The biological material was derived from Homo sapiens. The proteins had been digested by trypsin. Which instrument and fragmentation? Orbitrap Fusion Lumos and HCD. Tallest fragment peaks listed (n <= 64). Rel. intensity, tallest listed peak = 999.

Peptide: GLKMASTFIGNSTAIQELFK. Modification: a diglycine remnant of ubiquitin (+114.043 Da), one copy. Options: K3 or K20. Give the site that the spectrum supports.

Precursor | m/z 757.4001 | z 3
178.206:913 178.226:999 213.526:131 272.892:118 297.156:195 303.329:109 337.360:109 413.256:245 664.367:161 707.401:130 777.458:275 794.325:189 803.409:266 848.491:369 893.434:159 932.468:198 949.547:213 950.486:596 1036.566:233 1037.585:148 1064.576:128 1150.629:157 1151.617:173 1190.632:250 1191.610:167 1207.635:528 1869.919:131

The modified residue is K3: GLK(+114.04)MASTFIGNSTAIQELFK. What is seen for y6 at 777.458, y7 at 848.491 and b8 at 950.486 fits K3 and does not fit K20.

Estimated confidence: firm
Fragment ions:
- 664.367: y5
- 777.458: y6
- 848.491: y7
- 949.547: y8
- 1036.566: y9
- 1150.629: y10
- 1207.635: y11
- 413.256: b3
- 803.409: b7
- 950.486: b8
- 932.468: b17(2+)